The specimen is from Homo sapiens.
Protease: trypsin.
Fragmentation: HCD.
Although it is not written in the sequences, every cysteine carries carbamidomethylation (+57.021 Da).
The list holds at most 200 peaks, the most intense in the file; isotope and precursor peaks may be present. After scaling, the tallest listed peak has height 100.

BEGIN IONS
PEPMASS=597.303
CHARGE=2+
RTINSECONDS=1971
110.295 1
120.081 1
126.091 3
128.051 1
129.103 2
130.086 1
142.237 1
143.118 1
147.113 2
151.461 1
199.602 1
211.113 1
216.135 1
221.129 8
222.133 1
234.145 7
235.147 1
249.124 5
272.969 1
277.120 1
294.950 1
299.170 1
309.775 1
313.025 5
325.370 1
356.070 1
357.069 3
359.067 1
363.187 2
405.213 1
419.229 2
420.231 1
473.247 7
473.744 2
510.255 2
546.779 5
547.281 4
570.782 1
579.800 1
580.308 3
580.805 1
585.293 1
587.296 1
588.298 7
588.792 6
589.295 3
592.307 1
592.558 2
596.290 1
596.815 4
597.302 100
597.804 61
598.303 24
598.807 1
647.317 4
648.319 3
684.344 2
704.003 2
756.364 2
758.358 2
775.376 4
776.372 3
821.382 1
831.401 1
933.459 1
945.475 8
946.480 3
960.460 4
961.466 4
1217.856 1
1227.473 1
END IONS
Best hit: TFK(ac)QHFESK (confidence 99%)
PTMs: acetylation on K3
Chemical formula: C55H80N14O16
Theoretical neutral mass: 1192.5877 Da
Cleavages seen: 8 of 8
Organism: Homo sapiens
Order taken from the database: none
Identified fragments: 147.113 = y1+, 234.145 = y2+, 363.187 = y3+, 510.255 = y4+, 647.317 = y5+, 775.376 = y6+, 945.475 = y7+, 473.247 = y7++, 546.779 = y8++, 249.124 = b2+, 419.229 = b3+, 684.344 = b5+, 831.401 = b6+, 960.460 = b7+, 129.103 = y1-H2O+, 130.086 = y1-NH3+, 216.135 = y2-H2O+, 758.358 = y6-NH3+, 221.129 = a2+, 588.298 = parent-H2O++, 588.792 = parent-NH3++, 597.302 = parent++, 277.120 = internal-FE, 299.170 = internal-K(ac)Q, 120.081 = immonium F, 126.091 = immonium K(ac)-NH3, 143.118 = immonium K(ac), 222.133 = a2+ M+1, 235.147 = y2+ M+1, 420.231 = b3+ M+1, 473.744 = y7++ M+1, 547.281 = y8++ M+1, 589.295 = parent-NH3++ M+1, 597.804 = parent++ M+1, 598.303 = parent++ M+2, 598.807 = parent++ M+3, 648.319 = y5+ M+1, 946.480 = y7+ M+1, 961.466 = b7+ M+1